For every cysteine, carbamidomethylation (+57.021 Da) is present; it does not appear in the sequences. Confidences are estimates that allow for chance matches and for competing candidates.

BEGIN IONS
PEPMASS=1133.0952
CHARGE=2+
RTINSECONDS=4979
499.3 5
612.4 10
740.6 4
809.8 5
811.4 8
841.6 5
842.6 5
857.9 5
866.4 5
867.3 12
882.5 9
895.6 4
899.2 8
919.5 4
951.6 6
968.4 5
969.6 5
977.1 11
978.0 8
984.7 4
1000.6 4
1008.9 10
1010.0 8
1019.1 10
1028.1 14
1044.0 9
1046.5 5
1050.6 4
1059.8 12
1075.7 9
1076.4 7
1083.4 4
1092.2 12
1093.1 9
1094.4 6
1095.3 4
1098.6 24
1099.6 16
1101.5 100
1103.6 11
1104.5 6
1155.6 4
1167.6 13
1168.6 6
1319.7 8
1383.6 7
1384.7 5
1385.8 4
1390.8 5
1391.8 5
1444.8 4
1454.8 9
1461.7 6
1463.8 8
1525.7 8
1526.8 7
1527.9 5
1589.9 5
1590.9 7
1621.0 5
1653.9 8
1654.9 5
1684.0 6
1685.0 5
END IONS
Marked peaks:
mz,ion
499.3,b5
612.4,b6
740.6,b7
811.4,b8
866.4,y8
882.5,b9
919.5,y18²⁺
951.6,b10-H2O
969.6,b10
1019.1,y20²⁺
1059.8,b21²⁺
1075.7,y21²⁺
1098.6,b11
1099.6,b11 13C
1155.6,b12
1167.6,y11
1168.6,y11 13C
1383.6,y13
1384.7,y13 13C
1454.8,y14
1525.7,y15
1526.8,y15 13C
1527.9,b15
1653.9,y16
1654.9,y16 13C
1684.0,b17
1685.0,b17 13C
Leading candidate: DIKAAIKAASEGPM[Oxidation]KGVLGYTE (0.99)
Mass error: +1.6 ppm
Share of listed intensity explained: 39%
Bond coverage: 15 of 21
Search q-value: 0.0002
Observed mass: 2264.176 Da

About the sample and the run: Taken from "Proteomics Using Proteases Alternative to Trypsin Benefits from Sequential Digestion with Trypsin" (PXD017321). The sample comes from Schizosaccharomyces pombe OY26. Sample conditions: strain: oy26; material: whole cell lysate; extract: in-gel digest with AspN. Protein cleavage by Asp-N. Instrument and fragmentation method: LTQ Orbitrap Elite, CID. Fragment tolerance: 0.5 m/z.